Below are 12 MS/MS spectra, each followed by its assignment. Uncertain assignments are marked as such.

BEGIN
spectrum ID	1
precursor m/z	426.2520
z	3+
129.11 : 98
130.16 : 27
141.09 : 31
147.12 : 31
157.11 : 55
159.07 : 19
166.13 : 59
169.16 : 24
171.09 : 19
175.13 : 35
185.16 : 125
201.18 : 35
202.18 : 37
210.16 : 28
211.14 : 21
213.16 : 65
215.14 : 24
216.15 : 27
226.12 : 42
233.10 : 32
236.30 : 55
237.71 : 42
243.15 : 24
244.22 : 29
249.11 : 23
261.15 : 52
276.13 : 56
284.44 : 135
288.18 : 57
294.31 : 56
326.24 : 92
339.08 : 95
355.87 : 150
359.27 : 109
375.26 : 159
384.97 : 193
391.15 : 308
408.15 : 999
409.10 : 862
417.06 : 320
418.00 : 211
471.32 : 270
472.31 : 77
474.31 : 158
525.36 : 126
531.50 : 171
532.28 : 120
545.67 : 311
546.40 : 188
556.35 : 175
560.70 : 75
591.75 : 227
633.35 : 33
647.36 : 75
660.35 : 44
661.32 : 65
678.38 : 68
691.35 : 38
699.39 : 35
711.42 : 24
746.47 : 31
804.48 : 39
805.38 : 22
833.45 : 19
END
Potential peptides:
  [+27.9949]-KNFLFKPLNK	low
  K[+27.9949]NFLFKPLNK	very low
Fragment assignments, assuming the first: 147.12 = y1 +K | 261.15 = y2 +N | 471.32 = y4 +PL | 746.47 = y6 +FK | 157.11 = b1 +[+27.9949]-K | 531.50 = b4 +NFL | 678.38 = b5 +F | 129.11 = a1 or y1-18 | 472.31 = y4 13C

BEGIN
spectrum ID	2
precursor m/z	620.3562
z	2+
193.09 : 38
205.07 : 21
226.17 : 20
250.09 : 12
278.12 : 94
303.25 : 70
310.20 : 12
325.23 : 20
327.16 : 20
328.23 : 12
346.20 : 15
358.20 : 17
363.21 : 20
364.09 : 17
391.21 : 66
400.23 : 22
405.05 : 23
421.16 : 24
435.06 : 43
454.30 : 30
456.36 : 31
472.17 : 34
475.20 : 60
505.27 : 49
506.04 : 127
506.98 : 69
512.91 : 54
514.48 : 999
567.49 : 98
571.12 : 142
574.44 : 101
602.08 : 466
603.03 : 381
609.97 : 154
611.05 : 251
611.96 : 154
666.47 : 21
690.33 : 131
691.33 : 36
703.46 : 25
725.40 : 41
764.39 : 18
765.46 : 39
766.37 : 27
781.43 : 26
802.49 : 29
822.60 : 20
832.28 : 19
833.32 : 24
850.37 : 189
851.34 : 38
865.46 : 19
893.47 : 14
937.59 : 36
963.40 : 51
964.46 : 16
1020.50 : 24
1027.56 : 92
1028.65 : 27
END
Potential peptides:
  VIPQVEVGN[+0.9840]RK	very high
Fragment assignments: 303.25 = y2 +RK | 475.20 = y4 +GN[+0.9840] | 574.44 = y5 +V | 703.46 = y6 +E | 802.49 = y7 +V | 1027.56 = y9 +PQ | 514.48 = y9(2+) | 571.12 = y10(2+) +I | 310.20 = b3 +VIP | 666.47 = b6 +QVE | 765.46 = b7 +V | 822.60 = b8 +G | 937.59 = b9 +N[+0.9840] | 400.23 = y3-18 | 421.16 = b4-17 | 1028.65 = y9 13C

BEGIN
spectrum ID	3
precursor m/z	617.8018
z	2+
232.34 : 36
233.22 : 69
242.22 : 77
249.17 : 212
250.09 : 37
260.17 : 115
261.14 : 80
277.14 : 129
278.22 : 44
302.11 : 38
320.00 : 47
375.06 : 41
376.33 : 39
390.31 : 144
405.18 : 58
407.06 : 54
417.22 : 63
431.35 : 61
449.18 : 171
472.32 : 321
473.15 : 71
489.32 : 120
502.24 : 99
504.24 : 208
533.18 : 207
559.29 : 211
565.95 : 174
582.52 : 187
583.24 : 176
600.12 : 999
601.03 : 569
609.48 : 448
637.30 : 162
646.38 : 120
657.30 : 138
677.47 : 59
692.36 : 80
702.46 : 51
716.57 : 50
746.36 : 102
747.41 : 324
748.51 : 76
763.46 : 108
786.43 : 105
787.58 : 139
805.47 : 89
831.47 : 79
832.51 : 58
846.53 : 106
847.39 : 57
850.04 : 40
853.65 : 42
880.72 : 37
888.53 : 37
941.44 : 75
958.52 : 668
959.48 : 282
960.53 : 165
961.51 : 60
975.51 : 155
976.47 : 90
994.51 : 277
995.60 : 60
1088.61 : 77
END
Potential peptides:
  YID[+57.0215]ENAPDLK	high
Fragment assignments: 260.17 = y2 +LK | 472.32 = y4 +PD | 657.30 = y6 +NA | 786.43 = y7 +E | 958.52 = y8 +D[+57.0215] | 277.14 = b2 +YI | 449.18 = b3 +D[+57.0215] | 692.36 = b5 +EN | 763.46 = b6 +A | 975.51 = b8 +PD | 1088.61 = b9 +L | 242.22 = y2-18 | 941.44 = y8-17 | 431.35 = b3-18 | 746.36 = b6-17 | 249.17 = a2 | 473.15 = y4 13C | 959.48 = y8 13C | 976.47 = b8 13C

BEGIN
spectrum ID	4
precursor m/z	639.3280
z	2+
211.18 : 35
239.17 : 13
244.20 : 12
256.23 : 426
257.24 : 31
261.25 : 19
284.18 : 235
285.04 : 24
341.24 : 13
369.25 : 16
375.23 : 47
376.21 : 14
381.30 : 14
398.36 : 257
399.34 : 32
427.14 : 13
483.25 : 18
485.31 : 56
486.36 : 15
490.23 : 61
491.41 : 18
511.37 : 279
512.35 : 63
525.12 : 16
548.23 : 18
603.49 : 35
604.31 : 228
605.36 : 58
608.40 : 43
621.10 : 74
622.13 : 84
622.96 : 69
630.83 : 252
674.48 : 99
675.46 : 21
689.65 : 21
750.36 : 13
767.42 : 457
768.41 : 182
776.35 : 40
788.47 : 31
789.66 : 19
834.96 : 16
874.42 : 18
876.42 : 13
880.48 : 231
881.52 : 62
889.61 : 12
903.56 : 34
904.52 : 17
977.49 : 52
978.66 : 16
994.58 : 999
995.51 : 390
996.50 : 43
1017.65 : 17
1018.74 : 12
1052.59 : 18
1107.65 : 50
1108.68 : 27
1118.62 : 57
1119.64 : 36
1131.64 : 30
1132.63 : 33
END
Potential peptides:
  [+57.0215]-LLNLYNDNNK	high
Fragment assignments: 261.25 = y2 +NK | 375.23 = y3 +N | 490.23 = y4 +D | 604.31 = y5 +N | 767.42 = y6 +Y | 880.48 = y7 +L | 994.58 = y8 +N | 1107.65 = y9 +L | 284.18 = b2 +[+57.0215]-LL | 398.36 = b3 +N | 511.37 = b4 +L | 674.48 = b5 +Y | 788.47 = b6 +N | 903.56 = b7 +D | 1131.64 = b9 +NN | 977.49 = y8-17 | 256.23 = a2 | 376.21 = y3 13C | 399.34 = b3 13C | 491.41 = y4 13C | 512.35 = b4 13C | 605.36 = y5 13C | 675.46 = b5 13C | 768.41 = y6 13C | 789.66 = b6 13C | 881.52 = y7 13C | 904.52 = b7 13C | 978.66 = y8-17 13C | 995.51 = y8 13C | 1108.68 = y9 13C

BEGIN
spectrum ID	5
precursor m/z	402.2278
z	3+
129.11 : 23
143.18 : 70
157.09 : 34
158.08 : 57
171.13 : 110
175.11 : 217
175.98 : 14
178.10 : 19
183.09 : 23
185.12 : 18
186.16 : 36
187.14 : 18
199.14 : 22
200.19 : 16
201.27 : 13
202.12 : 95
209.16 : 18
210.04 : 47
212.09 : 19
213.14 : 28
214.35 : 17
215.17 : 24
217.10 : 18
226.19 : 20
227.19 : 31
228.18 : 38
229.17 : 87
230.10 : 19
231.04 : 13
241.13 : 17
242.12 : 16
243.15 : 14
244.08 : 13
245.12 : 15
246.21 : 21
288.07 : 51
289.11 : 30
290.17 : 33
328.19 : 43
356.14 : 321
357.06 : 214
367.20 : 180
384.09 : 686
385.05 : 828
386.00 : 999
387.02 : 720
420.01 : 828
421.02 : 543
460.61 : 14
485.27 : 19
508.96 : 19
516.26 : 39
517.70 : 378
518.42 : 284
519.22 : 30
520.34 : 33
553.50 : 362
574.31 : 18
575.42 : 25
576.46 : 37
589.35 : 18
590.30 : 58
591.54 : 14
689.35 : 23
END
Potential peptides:
  VAGKFE[+57.0215]LLDR	moderate
Fragment assignments: 175.11 = y1 +R | 290.17 = y2 +D | 202.12 = y3(2+) +L | 516.26 = y4 +L | 517.70 = y8(2+) | 553.50 = y9(2+) +A | 171.13 = b2 +VA | 228.18 = b3 +G | 356.14 = b4 +K | 689.35 = b6 +FE[+57.0215] | 157.09 = y1-18 | 158.08 = y1-17 | 210.04 = b3-18 | 143.18 = a2 | 328.19 = a4

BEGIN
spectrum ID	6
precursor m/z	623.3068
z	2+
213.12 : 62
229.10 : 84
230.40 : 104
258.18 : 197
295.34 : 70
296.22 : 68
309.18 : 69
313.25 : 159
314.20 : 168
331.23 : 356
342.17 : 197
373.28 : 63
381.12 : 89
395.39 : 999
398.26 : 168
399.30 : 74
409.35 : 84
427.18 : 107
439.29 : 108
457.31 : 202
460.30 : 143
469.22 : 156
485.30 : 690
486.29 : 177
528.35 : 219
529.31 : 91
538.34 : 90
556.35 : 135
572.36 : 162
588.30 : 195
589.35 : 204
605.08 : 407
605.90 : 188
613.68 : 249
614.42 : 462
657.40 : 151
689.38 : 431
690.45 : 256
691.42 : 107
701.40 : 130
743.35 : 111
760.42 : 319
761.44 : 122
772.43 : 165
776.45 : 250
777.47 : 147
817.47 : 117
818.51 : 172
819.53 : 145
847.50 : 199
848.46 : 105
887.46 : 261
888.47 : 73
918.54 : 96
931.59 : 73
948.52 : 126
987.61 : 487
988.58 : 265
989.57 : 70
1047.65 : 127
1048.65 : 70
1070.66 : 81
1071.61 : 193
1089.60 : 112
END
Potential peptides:
  [+27.9949]-SLLDAEEERR	moderate
  S[+27.9949]LLDAEEERR	very low
Fragment assignments, assuming the first: 331.23 = y2 +RR | 460.30 = y3 +E | 589.35 = y4 +E | 395.39 = y6(2+) +AE | 229.10 = b2 +[+27.9949]-SL | 342.17 = b3 +L | 457.31 = b4 +D | 528.35 = b5 +A | 657.40 = b6 +E | 1071.61 = b9 +EER | 313.25 = y2-18 | 572.36 = y4-17 | 701.40 = y5-17 | 772.43 = y6-17 | 439.29 = b4-18 | 314.20 = a3 or y2-17 | 887.46 = y7-17 or a8 | 614.42 = parent-18(2+) | 529.31 = b5 13C

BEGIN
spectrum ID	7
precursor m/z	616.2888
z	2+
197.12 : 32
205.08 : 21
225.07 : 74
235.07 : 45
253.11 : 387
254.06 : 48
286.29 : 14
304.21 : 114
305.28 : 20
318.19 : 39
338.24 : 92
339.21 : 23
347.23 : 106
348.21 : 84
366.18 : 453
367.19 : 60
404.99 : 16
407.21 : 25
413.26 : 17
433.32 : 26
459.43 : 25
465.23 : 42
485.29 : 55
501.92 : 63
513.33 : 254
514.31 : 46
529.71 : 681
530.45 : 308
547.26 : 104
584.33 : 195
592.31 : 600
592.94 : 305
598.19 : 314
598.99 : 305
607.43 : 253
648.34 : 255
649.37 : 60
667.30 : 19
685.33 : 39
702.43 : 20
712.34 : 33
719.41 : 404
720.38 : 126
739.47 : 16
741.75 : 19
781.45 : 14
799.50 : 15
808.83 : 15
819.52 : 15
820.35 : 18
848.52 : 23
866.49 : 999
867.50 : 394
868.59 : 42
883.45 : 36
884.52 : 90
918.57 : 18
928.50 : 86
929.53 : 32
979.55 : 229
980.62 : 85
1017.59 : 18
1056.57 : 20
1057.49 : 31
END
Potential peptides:
  [+27.9949]-SHIFATNEER	low
  S[+27.9949]HIFATNEER	low
Fragment assignments, assuming the first: 304.21 = y2 +ER | 433.32 = y3 +E | 547.26 = y4 +N | 648.34 = y5 +T | 719.41 = y6 +A | 866.49 = y7 +F | 979.55 = y8 +I | 253.11 = b2 +[+27.9949]-SH | 366.18 = b3 +I | 513.33 = b4 +F | 584.33 = b5 +A | 685.33 = b6 +T | 928.50 = b8 +NE | 1057.49 = b9 +E | 702.43 = y6-17 | 848.52 = y7-18 | 235.07 = b2-18 | 781.45 = b7-18 | 225.07 = a2 | 338.24 = a3 | 485.29 = a4 | 607.43 = parent-18(2+) | 367.19 = b3 13C | 514.31 = b4 13C | 649.37 = y5 13C | 720.38 = y6 13C | 867.50 = y7 13C | 929.53 = b8 13C | 980.62 = y8 13C

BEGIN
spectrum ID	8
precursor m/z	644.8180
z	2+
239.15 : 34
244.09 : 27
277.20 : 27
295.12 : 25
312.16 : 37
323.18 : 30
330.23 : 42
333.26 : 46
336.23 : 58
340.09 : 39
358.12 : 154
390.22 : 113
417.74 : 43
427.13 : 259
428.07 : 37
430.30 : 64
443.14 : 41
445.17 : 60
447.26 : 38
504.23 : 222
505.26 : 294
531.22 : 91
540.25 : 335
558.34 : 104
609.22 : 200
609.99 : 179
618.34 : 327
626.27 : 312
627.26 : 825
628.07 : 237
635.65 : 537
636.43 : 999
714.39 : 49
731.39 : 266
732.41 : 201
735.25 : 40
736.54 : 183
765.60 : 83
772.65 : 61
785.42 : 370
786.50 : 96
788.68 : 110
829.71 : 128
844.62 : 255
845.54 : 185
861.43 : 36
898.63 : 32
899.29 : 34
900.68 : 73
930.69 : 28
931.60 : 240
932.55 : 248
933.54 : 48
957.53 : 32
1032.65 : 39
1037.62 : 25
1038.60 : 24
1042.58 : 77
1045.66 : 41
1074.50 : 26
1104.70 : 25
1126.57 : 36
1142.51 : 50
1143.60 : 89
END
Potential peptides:
  [+27.9949]-NNTSLNINGWK	high
Fragment assignments: 333.26 = y2 +WK | 390.22 = y3 +G | 504.23 = y4 +N | 731.39 = y6 +NI | 844.62 = y7 +L | 931.60 = y8 +S | 1032.65 = y9 +T | 358.12 = b3 +[+27.9949]-NNT | 445.17 = b4 +S | 558.34 = b5 +L | 785.42 = b7 +NI | 1142.51 = b10 +NGW | 714.39 = y6-17 | 239.15 = b2-18 | 340.09 = b3-18 | 427.13 = b4-18 | 540.25 = b5-18 | 330.23 = a3 | 635.65 = parent-18(2+) | 786.50 = b7 13C

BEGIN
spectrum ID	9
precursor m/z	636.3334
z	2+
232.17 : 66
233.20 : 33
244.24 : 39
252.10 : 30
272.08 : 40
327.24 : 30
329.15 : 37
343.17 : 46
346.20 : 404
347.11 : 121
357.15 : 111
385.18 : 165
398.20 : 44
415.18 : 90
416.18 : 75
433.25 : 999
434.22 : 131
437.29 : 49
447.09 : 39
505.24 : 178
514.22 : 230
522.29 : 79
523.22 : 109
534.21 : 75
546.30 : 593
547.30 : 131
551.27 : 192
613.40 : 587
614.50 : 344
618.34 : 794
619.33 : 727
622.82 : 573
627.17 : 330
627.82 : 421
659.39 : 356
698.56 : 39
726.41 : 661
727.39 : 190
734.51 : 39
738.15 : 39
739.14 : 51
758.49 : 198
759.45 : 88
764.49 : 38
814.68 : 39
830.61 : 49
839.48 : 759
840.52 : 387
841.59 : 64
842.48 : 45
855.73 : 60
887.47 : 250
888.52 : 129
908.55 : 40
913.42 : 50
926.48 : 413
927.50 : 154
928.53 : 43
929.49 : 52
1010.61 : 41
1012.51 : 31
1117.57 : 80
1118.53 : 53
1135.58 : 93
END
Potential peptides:
  [+27.9949]-ENIEVILSNGR	high
Fragment assignments: 232.17 = y2 +GR | 346.20 = y3 +N | 433.25 = y4 +S | 546.30 = y5 +L | 659.39 = y6 +I | 758.49 = y7 +V | 887.47 = y8 +E | 272.08 = b2 +[+27.9949]-EN | 385.18 = b3 +I | 514.22 = b4 +E | 613.40 = b5 +V | 726.41 = b6 +I | 839.48 = b7 +L | 926.48 = b8 +S | 329.15 = y3-17 | 415.18 = y4-18 | 908.55 = b8-18 | 244.24 = a2 | 357.15 = a3 | 1012.51 = a9 | 627.82 = parent-18(2+) | 434.22 = y4 13C | 547.30 = y5 13C | 727.39 = b6 13C | 759.45 = y7 13C | 840.52 = b7 13C | 888.52 = y8 13C | 927.50 = b8 13C

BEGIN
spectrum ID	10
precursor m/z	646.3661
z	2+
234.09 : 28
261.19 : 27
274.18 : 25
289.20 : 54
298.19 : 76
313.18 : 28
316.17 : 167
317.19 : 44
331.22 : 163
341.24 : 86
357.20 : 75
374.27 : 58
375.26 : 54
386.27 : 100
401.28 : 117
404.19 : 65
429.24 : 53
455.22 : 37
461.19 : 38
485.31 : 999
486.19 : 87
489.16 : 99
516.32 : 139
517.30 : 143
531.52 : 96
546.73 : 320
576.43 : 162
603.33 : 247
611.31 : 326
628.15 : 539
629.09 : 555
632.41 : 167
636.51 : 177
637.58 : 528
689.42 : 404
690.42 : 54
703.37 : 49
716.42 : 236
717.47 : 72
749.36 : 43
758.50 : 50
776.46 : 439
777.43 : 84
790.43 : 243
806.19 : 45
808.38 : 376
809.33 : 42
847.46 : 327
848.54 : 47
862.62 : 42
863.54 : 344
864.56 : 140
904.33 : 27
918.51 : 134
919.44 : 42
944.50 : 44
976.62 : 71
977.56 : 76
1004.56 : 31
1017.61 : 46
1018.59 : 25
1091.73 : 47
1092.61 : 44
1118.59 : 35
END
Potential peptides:
  LSDIFLSK[+57.0215]PSK	moderate
Fragment assignments: 234.09 = y2 +SK | 331.22 = y3 +P | 516.32 = y4 +K[+57.0215] | 603.33 = y5 +S | 716.42 = y6 +L | 863.54 = y7 +F | 976.62 = y8 +I | 489.16 = y8(2+) | 1091.73 = y9 +D | 546.73 = y9(2+) | 316.17 = b3 +LSD | 429.24 = b4 +I | 576.43 = b5 +F | 689.42 = b6 +L | 776.46 = b7 +S | 313.18 = y3-18 | 298.19 = b3-18 | 758.50 = b7-18 | 944.50 = b8-17 | 401.28 = a4 | 637.58 = parent-18(2+) | 690.42 = b6 13C | 717.47 = y6 13C | 777.43 = b7 13C | 864.56 = y7 13C

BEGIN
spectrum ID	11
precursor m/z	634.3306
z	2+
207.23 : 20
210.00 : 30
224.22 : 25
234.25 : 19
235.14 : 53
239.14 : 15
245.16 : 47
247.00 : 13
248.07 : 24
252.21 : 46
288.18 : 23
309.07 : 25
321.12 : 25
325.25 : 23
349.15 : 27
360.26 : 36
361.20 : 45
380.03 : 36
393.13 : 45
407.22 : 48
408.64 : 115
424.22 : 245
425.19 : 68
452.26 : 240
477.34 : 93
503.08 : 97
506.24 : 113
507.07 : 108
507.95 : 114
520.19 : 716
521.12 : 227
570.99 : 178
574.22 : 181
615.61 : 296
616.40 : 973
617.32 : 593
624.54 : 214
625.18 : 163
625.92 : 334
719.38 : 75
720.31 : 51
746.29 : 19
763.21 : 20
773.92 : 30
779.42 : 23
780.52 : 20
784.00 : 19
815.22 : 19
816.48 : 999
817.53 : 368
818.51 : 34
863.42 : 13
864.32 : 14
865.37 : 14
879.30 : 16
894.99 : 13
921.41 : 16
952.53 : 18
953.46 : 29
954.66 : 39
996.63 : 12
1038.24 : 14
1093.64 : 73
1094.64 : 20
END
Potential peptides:
  SINHPPDFK[+57.0215]R	low
  SINHPPD[+57.0215]FKR	very low
Fragment assignments, assuming the first: 360.26 = y2 +K[+57.0215]R | 719.38 = y5 +PDF | 816.48 = y6 +P | 408.64 = y6(2+) | 953.46 = y7 +H | 477.34 = y7(2+) | 452.26 = b4 | 1093.64 = b9 | 424.22 = a4 | 625.18 = parent-18(2+) | 817.53 = y6 13C | 1094.64 = b9 13C

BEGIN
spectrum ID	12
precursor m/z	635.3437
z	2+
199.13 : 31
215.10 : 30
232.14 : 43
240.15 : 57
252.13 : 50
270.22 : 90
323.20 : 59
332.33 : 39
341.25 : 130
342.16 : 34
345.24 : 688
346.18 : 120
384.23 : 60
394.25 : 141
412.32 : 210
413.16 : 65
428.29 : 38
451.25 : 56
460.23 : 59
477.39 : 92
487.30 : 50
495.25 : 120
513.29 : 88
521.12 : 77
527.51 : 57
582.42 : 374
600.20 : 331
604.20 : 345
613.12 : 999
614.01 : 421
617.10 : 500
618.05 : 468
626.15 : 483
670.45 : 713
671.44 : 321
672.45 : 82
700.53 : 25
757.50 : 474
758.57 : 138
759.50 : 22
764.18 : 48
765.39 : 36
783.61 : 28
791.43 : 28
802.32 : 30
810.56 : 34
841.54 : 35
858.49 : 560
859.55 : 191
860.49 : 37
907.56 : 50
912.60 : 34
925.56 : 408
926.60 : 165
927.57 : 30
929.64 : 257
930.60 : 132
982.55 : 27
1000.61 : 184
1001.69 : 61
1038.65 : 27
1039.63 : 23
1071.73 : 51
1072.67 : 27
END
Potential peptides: none found

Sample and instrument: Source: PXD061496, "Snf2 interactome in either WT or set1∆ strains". The sample was sourced from Saccharomyces cerevisiae. For digestion, trypsin was used. For these measurements the instrument was Orbitrap Fusion. Fragment m/z values are accurate only to about 0.5.